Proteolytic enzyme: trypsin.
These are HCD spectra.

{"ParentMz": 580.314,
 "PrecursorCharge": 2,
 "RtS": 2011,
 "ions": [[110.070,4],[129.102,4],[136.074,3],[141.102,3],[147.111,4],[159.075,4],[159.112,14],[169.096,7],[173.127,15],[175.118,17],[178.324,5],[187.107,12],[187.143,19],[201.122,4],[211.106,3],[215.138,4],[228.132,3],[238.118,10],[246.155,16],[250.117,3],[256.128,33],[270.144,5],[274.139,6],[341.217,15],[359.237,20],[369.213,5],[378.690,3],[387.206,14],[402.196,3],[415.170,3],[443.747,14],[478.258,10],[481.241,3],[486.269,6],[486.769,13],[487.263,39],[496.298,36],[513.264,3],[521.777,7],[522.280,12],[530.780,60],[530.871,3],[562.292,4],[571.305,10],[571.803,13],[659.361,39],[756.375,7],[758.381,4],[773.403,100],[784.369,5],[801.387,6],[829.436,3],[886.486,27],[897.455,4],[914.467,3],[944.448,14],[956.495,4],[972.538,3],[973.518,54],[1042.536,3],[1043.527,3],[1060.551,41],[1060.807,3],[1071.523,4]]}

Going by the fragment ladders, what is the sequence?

Neutral precursor mass: 1158.613 Da, from m/z 580.314 at charge 2+.

y ions in order from the C-terminus, measured from water plus a proton (19.018):
y1 175.118: +156.100 = R
y2 246.155: +71.037 = A
y3 359.237: +113.082 = L/I
y4 496.298: +137.061 = H
y5 659.361: +163.063 = Y
y6 773.403: +114.042 = N
y7 886.486: +113.083 = L/I
y8 973.518: +87.032 = S
y9 1060.551: +87.033 = S
Gap from the last y ion to MH+: 99.07 = V

b series, read from the N-terminus, starting from a proton (1.007):
b2 187.107: +186.100 = tentatively S + V, order unknown
b3 274.139: +87.032 = S
b(n) 801.387: +527.248 = a gap of unknown composition
b(n) 914.467: +113.080 = L/I
Between the last b ion and the whole peptide (MH+ - H2O): 227.14 = tentatively A + R, or L/I + N, or Q + V, order unknown

The match is VSSINYHLAR (calculated mass 1158.615 Da). These steps cannot tell L from I.

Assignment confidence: very strong
Annotated peaks:
| m/z | ion |
|---|---|
| 175.118 | y1 +R |
| 246.155 | y2 +A |
| 359.237 | y3 +L |
| 496.298 | y4 +H |
| 659.361 | y5 +Y |
| 773.403 | y6 +N |
| 387.206 | y6++ |
| 886.486 | y7 +I |
| 443.747 | y7++ |
| 973.518 | y8 +S |
| 487.263 | y8++ |
| 1060.551 | y9 +S |
| 530.780 | y9++ |
| 187.107 | b2 +VS |
| 274.139 | b3 +S |
| 801.387 | b7 |
| 914.467 | b8 +L |
| 756.375 | y6-NH3 |
| 378.690 | y6-NH3++ |
| 956.495 | y8-NH3 |
| 478.258 | y8-H2O++ |
| 1042.536 | y9-H2O |
| 1043.527 | y9-NH3 |
| 521.777 | y9-H2O++ |
| 169.096 | b2-H2O |
| 256.128 | b3-H2O |
| 369.213 | b4-H2O |
| 159.112 | a2 |
| 571.305 | precursor-H2O++ |
| 571.803 | precursor-NH3++ |
| 173.127 | int SI-CO |
| 201.122 | int SI |
| 228.132 | int IN |
| 402.196 | int SSIN |
| 415.170 | int NYH |
| 110.070 | Imm-H |
| 136.074 | Imm-Y |